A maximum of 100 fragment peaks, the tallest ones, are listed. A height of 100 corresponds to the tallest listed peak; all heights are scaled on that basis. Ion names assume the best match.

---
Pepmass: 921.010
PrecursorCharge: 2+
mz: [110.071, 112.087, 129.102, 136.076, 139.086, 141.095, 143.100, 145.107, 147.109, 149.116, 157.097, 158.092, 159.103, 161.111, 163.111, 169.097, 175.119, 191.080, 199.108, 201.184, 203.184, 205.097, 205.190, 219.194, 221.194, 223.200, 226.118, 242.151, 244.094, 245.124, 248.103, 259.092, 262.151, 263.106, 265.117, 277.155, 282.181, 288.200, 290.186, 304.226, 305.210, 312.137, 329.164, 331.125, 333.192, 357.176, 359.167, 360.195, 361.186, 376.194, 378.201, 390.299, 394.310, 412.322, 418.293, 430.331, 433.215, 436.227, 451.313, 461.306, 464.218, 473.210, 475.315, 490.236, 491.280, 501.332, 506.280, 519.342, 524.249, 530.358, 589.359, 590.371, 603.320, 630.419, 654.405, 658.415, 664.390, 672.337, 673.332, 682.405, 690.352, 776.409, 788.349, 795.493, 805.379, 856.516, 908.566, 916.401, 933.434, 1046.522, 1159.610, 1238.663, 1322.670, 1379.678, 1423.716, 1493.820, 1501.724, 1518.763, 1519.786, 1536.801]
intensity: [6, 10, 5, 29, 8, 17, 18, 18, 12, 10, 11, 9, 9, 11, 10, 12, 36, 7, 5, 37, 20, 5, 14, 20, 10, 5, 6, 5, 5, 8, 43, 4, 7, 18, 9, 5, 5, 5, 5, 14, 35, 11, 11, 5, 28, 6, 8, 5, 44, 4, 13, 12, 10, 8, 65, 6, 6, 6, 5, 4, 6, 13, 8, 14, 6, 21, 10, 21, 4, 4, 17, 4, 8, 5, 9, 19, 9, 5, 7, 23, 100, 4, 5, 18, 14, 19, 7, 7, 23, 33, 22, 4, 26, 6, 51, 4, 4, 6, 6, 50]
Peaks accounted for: y1 +R (175.119), y2 +S (262.151), y3 +N (376.194), y4 +G (433.215), y5 +G (490.236), y6 +L (603.320), y7 +S (690.352), y8 +D (805.379), y9 +Q (933.434), y10 +L (1046.522), y11 +L (1159.610), y12 +Y (1322.670), y13 +T (1423.716), b1 +[+304.2054]-L (418.293), b2 +T (519.342), b3 +Y (682.405), b4 +L (795.493), y1-17 (158.092), y2-17 (245.124), y3-17 (359.167), y5-17 (473.210), y7-18 (672.337), y7-17 (673.332), y8-17 (788.349), b2-18 (501.332), b3-18 (664.390), a1 (390.299), int(LQ) (242.151), int(QD) (244.094), int(TY) (265.117), int(YL) (277.155), int(QDS) (331.125), int(LQD) (357.176), int(TYL) (378.201), immonium R-17 (112.087), immonium Y (136.076), tag ion (305.210)
Rank 1: [+304.2054]-LTYLLQDSLGGNSR (99%)
Modifications: an iTRAQ 8-plex tag on the N-terminus
Cleavages seen: 13 of 13
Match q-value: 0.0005
Protein match: Kinesin motor domain-containing protein (PTTT1_LOCUS47867, A0A8J9TLX4)
Species: Phaeodactylum tricornutum
Measured neutral mass: 1840.005 Da

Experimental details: The sample was sourced from Phaeodactylum tricornutum. Sample details: material: cells. The protease here was trypsin. Which instrument? LTQ Orbitrap Velos.